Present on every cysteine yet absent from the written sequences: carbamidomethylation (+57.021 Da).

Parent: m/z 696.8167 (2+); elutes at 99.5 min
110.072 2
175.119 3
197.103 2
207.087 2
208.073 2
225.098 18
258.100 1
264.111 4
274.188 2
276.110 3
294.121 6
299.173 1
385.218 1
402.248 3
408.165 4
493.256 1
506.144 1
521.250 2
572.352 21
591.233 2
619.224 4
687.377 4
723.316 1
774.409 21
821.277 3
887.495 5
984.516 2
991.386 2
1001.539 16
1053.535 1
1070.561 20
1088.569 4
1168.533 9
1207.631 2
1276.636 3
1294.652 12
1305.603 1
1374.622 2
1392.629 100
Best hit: SHS[Phospho]NISDGIQVR (almost certain)
Modifications: phosphorylation on S3
Elemental formula: C53H90N19O23P
Calculated mass: 1391.6195 Da
Precursor error: -0.4 ppm
Backbone bonds with an ion: 10 of 11
Precursor neutral mass: 1391.619 Da
What each peak is: 110.072 imm. H, 175.119 y1+, 197.103 a2+, 207.087 b2-H2O+, 225.098 b2+, 274.188 y2+, 294.121 b3-H3PO4+, 299.173 int. GIQ, 385.218 y3-NH3+, 402.248 y3+, 408.165 b4-H3PO4+, 506.144 b4+, 521.250 b5-H3PO4+, 572.352 y5+, 591.233 a5+, 619.224 b5+, 687.377 y6+, 723.316 b7-H3PO4+, 774.409 y7+, 821.277 b7+, 887.495 y8+, 984.516 y9-NH3+, 991.386 b9+, 1001.539 y9+, 1070.561 y10-H3PO4+, 1168.533 y10+, 1207.631 y11-H3PO4+, 1305.603 y11+, 1392.629 precursor+

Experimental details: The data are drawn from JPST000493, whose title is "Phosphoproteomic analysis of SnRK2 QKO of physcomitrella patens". Sample details: organism: Physcomitrella patens. Proteolysis: trypsin. MS instrument: TripleTOF 5600.